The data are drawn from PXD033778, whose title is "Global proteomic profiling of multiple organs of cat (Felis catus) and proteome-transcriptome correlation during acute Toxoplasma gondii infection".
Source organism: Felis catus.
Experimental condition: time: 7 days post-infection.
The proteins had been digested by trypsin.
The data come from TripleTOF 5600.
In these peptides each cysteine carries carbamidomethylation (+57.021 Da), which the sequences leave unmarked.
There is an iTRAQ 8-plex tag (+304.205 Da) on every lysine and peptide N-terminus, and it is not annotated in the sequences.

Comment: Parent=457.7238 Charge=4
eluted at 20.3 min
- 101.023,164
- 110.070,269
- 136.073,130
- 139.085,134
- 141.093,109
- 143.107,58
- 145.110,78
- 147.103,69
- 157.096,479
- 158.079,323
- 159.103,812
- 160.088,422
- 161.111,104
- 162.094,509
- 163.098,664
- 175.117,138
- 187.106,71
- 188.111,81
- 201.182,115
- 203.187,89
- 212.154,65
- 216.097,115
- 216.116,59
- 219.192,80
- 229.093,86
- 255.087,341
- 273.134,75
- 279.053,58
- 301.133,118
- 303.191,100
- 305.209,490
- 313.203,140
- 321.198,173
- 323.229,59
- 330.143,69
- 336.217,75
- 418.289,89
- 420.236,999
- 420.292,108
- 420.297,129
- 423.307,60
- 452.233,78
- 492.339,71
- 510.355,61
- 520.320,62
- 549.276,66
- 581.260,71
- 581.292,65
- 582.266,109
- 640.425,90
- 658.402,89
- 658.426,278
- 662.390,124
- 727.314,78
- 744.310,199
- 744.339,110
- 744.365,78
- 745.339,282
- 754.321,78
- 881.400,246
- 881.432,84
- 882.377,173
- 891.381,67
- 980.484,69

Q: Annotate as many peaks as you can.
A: imm(H) 110.070 | imm(Y) 136.073 | y1 175.117 | b1 420.236 | y3 452.233 | y4 581.260 | y5-NH3 727.314 | y5 744.339 | y6 881.400

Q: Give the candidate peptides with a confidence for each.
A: DVTNNVHYENYR
Match confidence: near certain, 98%

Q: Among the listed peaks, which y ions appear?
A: y1, y3, y4, y5 and y6.

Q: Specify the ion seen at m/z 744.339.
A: The ion at m/z 744.339 is y5, corresponding to the last 5 residues (YENYR), charge 1+.